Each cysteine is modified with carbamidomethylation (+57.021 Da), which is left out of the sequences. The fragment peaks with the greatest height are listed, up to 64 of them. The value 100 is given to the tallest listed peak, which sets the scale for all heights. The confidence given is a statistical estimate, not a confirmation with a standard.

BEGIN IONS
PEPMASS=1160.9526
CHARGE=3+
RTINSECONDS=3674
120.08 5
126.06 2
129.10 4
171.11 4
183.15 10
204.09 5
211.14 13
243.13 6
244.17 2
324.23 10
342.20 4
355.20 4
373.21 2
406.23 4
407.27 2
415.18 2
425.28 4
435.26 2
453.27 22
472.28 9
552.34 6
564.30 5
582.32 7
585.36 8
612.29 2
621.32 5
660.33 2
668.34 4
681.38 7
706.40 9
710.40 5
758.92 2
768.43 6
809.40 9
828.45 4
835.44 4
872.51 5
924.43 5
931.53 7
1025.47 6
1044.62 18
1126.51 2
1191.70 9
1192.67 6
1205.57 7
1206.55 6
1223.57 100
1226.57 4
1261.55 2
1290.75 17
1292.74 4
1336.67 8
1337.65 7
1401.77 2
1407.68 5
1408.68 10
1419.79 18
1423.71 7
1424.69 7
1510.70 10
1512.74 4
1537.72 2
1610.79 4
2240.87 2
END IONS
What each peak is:
406.23 → y(4)
621.32 → y(6) +TN
809.40 → y(8) +ST
924.43 → y(9) +N[Deamidated]
1025.47 → y(10) +T
1126.51 → y(11) +T
1223.57 → y(12) +P
612.29 → y(12)++
1336.67 → y(13) +L
1510.70 → y(15) +SS
171.11 → b(2) +VA
373.21 → b(4) +TT
472.28 → b(5) +V
585.36 → b(6) +I
931.53 → b(9) +SKM
1044.62 → b(10) +L
1191.70 → b(11) +F
1290.75 → b(12) +V
1419.79 → b(13) +E
710.40 → b(13)++
758.92 → b(14)++ +P
129.10 → y(1)-H2O
1205.57 → y(12)-H2O
1206.55 → y(12)-NH3
660.33 → y(13)-NH3++
355.20 → b(4)-H2O
1401.77 → b(13)-H2O
244.17 → a(3)
183.15 → internal PI-CO
211.14 → internal PI
243.13 → internal LE
324.23 → internal PIL
342.20 → internal LEV
415.18 → internal PTTN[Deamidated]
453.27 → internal EPIL
552.34 → internal PILEV
120.08 → immonium F
Top hit: VATTVISKMLFVEPILEVSSLPTTN[Deamidated]STTNSATK
Estimated confidence: 0.99
Modified residues: deamidation on N25; Formula: C153H258N36O53S; Error: +1.1 ppm; Backbone bonds with an ion: 19 of 32; Taxon: Homo sapiens; Neutral mass: 3479.836 Da; Order not fixed by the main ion series: V1-A2, S7-M9, I15-V18, S26-T27, T28-N29, S30-K33

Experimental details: The analysed material came from Homo sapiens. The digest was prepared with trypsin. MS/MS fragmentation: HCD.